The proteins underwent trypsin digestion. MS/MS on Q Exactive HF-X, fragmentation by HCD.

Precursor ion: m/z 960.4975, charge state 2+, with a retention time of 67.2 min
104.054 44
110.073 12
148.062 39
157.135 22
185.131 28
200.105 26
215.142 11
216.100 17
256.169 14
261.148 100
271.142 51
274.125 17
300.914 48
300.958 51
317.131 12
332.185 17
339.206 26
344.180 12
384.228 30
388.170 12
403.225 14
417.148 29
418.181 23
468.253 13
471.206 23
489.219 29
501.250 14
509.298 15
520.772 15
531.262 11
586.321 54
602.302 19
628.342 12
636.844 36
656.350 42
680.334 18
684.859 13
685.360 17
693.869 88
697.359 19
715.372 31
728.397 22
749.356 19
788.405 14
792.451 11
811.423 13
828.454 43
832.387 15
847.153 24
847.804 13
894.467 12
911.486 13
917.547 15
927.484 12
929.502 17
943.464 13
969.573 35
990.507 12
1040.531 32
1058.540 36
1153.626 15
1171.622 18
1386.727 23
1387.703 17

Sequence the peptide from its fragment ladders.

Neutral mass 1918.980 Da (precursor m/z 960.4975, 2+).

Stepping through the y ions from the C-terminus, beginning from water plus a proton (19.018):
y1 148.062: +129.044 = E
y2 261.148: +113.086 = L/I
y3 332.185: +71.037 = A
y4 403.225: +71.040 = A
y? 749.356: +346.131 = residues not identified by this step
MH+ minus the last y ion: 1170.63 = residues not identified by this step

For the b series, read from the N-terminus and start from a proton (1.007):
b2 200.105: +199.098 = a mass that would fit A + Q
b3 271.142: +71.037 = A
b4 384.228: +113.086 = L/I
b6 586.321: +202.093 = a mass that would fit A + M, or C + V, or T + T
b7 715.372: +129.051 = E
b8 828.454: +113.082 = L/I
b9 929.502: +101.048 = T
b10 1058.540: +129.038 = E
b11 1171.622: +113.082 = L/I
b? 1386.727: +215.105 = a mass that would fit N + T, or Q + S

Joining the ladders at b 1386.727 and y 403.225: 131.04 = M

So far the sequence reads [199.098 Da]AL[202.093 Da]ELTEL[215.105 Da]MAALE, with masses in place of the unread parts. Leu and Ile weigh the same, so both are written L.

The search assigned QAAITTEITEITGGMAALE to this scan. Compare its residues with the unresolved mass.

199.098: QA, 199.096 by calculation
202.093: TT, 202.095 by calculation
215.105: TGG, 215.091 by calculation
The peptide's calculated mass is 1918.956 Da.

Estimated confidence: very high
Ion assignments:
148.062,y1
261.148,y2
332.185,y3
403.225,y4
749.356,y8
200.105,b2
271.142,b3
384.228,b4
586.321,b6
715.372,b7
828.454,b8
929.502,b9
1058.540,b10
1171.622,b11
1386.727,b14
468.253,b5-17
697.359,b7-18
811.423,b8-17
911.486,b9-18
1040.531,b10-18
1153.626,b11-18
157.135,int(AI-28)
185.131,int(AI)
215.142,int(IT)
216.100,int(TGG)
256.169,int(AAI)
274.125,int(MAA)
317.131,int(GGMA)
104.054,Imm-M